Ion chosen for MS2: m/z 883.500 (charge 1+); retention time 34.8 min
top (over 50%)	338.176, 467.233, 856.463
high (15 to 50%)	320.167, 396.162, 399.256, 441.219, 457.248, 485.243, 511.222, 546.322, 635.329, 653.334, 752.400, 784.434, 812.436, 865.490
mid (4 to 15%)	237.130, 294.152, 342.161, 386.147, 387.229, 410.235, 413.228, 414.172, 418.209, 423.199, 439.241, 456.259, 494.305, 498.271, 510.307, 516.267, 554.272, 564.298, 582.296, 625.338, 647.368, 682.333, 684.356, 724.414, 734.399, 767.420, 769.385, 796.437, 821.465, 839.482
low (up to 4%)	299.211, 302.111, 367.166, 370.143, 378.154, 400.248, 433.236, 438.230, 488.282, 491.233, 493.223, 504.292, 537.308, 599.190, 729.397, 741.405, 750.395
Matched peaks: {"467.233": "b4-H2O", "338.176": "b3", "752.400": "b7", "865.490": "p-H2O", "653.334": "b6", "546.322": "y5", "399.256": "y4", "485.243": "b4", "457.248": "a4", "784.434": "y7", "635.329": "b6-H2O", "237.130": "b2", "724.414": "a7", "647.368": "y6", "734.399": "b7-H2O", "582.296": "b5", "625.338": "a6"}
Proposed sequence: VHTFPAVL
Assignment confidence: 0.99
Formula: C43H66N10O10 | Intensity explained: 55% | Bond coverage: 7 of 7 | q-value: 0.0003 | Observed mass: 882.493 Da

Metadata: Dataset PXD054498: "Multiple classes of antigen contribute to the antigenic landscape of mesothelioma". The sample analysed here came from Homo sapiens. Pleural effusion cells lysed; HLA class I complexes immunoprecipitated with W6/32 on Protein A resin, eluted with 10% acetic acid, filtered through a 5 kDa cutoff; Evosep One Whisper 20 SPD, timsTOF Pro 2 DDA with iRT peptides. Sample conditions: material: pleural effusion cells; clinical group: epithelioid malignant pleural mesothelioma; extract: HLA class I peptides (W6/32 immunoprecipitation). The peptides went into the measurement without being digested by a protease. MS instrument: Bruker Daltonics timsTOF series.